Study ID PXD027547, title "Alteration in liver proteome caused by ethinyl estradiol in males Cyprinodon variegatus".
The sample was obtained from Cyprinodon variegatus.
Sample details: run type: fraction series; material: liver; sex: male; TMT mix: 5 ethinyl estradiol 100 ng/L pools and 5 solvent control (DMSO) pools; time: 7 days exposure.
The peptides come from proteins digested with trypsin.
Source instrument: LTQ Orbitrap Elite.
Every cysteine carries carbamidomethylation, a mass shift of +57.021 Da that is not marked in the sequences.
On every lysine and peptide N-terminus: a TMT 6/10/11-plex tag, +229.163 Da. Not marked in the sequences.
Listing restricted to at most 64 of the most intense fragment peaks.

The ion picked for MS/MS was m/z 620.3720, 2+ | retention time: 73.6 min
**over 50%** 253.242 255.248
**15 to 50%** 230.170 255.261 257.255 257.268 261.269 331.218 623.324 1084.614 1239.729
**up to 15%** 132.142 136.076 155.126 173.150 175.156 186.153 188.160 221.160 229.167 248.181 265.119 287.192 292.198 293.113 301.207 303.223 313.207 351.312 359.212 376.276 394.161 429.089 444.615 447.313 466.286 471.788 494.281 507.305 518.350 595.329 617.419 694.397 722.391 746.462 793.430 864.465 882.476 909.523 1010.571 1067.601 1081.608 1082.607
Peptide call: TYEVAAK
Match probability: 99%
Close rivals: -
Error: +1.5 ppm
Bonds covered: 6 of 6
Protein: Si:ch211-117n7.7 (A0A3Q2DRQ7)
Precursor neutral mass: 1238.729 Da
Fragment ions: Imm-Y = 136.08, whole tag = 230.17, a1 = 303.22, b1 = 331.22, y1 = 376.28, y2 = 447.31, a2 = 466.29, b2 = 494.28, y3 = 518.35, a3 = 595.33, y4 = 617.42, b3 = 623.32, a4 = 694.40, b4 = 722.39, y5 = 746.46, b5 = 793.43, b6 = 864.47, y6 = 909.52, precursor = 1239.73